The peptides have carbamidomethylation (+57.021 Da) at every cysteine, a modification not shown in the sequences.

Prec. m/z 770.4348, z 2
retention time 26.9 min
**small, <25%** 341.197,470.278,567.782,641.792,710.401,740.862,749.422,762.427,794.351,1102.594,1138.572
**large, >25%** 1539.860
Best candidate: RLNATPGVQSELVR [60%]
Observed mass: 1538.855 Da
Fragment matches:
mz,ion
710.401,b7
1539.860,precursor

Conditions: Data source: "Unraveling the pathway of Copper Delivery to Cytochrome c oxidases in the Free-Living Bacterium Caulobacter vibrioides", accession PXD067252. The sample under study is from Caulobacter vibrioides NA1000. Conditions of this sample: strain: NA1000; material: whole cells. For digestion, trypsin was used. Measured on timsTOF Pro.